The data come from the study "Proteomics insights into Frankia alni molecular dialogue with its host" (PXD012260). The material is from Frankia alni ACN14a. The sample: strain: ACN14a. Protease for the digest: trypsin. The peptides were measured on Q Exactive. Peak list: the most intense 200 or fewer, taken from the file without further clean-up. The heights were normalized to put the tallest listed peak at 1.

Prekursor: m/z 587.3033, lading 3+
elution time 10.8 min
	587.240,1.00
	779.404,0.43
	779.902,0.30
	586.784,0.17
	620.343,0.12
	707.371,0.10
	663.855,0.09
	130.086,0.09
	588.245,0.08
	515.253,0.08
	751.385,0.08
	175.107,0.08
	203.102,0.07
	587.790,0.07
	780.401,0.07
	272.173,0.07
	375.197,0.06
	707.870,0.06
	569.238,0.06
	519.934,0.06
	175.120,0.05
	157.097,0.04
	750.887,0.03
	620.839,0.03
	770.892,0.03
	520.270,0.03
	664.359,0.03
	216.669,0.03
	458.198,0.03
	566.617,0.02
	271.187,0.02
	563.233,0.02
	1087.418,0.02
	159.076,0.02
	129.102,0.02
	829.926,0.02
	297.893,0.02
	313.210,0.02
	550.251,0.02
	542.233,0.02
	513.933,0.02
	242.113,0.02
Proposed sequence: TTGSSSPSKPLRADAER
P(correct): 99%
Mods: none
Calculated mass: 1758.8860 Da
Explained intensity: 45%
Bond coverage: 8 of 16
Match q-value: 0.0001
Source protein: TetR family transcriptional regulatory (FRAAL3653, Q0RJL6)
Species: Frankia alni
Measured neutral mass: 1758.888 Da
Order not shown by the fragments: P7-D14, A15-E16
Ion assignments:
y15++ 779.404
y15++ 13C 779.902
y11++ 620.343
y13++ 707.371
y12++ 663.855
a2 175.107
b2 203.102
y15++ 13C2 780.401
y3 375.197
y13++ 13C 707.870
y15+++ 519.934
y1 175.120
y14++ 750.887
y15-NH3++ 770.892
y15+++ 13C 520.270
y12++ 13C 664.359
internal TG 159.076
y16++ 829.926
b3-H2O 242.113